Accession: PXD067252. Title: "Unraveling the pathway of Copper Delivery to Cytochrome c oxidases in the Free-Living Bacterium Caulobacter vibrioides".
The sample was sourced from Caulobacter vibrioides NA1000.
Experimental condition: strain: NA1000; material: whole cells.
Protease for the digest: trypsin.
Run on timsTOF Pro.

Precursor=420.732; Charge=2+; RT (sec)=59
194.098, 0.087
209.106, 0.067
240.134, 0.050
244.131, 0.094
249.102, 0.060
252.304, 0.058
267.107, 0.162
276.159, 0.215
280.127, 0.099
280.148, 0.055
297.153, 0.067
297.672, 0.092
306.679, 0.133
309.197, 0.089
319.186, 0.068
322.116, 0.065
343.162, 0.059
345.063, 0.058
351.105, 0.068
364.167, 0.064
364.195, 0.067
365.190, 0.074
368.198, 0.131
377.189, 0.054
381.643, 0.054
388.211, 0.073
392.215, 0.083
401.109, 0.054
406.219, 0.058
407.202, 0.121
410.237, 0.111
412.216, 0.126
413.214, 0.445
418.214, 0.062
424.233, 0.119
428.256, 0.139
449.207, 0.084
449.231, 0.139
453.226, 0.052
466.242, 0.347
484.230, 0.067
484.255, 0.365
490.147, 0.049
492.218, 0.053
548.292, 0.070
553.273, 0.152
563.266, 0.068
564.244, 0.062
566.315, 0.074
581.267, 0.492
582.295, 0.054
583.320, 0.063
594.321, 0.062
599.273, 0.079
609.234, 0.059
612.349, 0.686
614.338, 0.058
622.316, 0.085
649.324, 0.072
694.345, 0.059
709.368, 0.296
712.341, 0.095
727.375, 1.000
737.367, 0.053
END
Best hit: LDKAHEK
Reliability: 0.50
Lower-ranked matches: IDKAHEK - 0.50
I/L variants: identical fragment masses.
Marked peaks for the first candidate:
209.106,internal AH
244.131,internal DK
276.159,y2
297.672,y5-H2O^2
306.679,y5^2
364.195,y6^2
410.237,b4-H2O
412.216,precursor-NH3^2
413.214,y3
428.256,b4
466.242,y4-H2O
484.255,y4
548.292,b5-NH3
612.349,y5
694.345,b6
709.368,y6-H2O
727.375,y6